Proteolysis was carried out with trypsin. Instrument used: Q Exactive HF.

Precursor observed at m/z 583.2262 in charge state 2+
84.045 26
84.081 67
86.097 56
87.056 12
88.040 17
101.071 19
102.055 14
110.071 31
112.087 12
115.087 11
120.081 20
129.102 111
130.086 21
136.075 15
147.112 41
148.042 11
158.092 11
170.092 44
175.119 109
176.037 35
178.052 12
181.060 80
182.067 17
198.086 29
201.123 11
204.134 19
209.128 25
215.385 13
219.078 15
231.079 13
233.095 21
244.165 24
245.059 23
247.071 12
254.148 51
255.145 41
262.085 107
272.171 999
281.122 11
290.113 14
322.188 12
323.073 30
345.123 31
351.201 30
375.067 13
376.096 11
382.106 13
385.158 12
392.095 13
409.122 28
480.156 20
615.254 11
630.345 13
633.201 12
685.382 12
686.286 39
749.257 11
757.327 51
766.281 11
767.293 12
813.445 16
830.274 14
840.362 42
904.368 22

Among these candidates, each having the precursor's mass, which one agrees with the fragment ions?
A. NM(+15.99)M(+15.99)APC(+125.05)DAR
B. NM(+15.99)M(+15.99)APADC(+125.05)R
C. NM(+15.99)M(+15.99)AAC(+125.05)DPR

Candidate C. Count of matched b and y ions: 7 for A, 7 for B and 9 for C.

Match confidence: very high
Assigned peaks:
- y1, 175.119
- y2, 272.171
- y4, 615.254
- y5, 686.286
- y6, 757.327
- y7, 904.368
- b2, 262.085
- b3, 409.122
- b4, 480.156
- y1-NH3, 158.092
- y2-NH3, 255.145
- y7-CH4SO, 840.362
- b2-CH4SO, 198.086
- b2-NH3, 245.059
- b3-CH4SO, 345.123
- b3-NH3, 392.095
- b7-CH4SO, 830.274
- a1, 87.056
- internal M(+15.99)A, 219.078
- imm. D, 88.040
- imm. R-NH3, 112.087